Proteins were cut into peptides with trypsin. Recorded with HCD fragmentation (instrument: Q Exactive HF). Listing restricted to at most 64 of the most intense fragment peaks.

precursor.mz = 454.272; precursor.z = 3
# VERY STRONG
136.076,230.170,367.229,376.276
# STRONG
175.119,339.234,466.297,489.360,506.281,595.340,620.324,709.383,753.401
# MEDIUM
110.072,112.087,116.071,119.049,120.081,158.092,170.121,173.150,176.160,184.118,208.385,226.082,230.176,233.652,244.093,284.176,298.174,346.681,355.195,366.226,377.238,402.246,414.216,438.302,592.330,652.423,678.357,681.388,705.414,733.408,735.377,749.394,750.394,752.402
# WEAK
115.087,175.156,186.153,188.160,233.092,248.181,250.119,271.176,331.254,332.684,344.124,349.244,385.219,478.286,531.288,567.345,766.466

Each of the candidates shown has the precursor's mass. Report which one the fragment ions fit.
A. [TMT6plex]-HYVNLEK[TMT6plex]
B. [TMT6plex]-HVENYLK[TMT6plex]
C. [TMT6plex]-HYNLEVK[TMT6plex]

Result: B, [TMT6plex]-HVENYLK[TMT6plex].

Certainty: near certain
Peak labels:
| m/z | ion |
|---|---|
| 367.229 | b1 |
| 230.170 | tag ion |
| 376.276 | y1 |
| 136.076 | Y immonium |
| 489.360 | y2 |
| 466.297 | b2 |
| 709.383 | b4 |
| 339.234 | a1 |
| 595.340 | b3 |
| 298.174 | b3^2+ |
| 355.195 | b4^2+ |
| 652.423 | y3 |
| 184.118 | b1^2+ |
| 438.302 | a2 |
| 233.652 | b2^2+ |
| 346.681 | b4-17^2+ |
| 110.072 | H immonium |
| 226.082 | EN-18 internal |
| 244.093 | EN internal |
| 681.388 | a4 |
| 567.345 | a3 |
| 766.466 | y4 |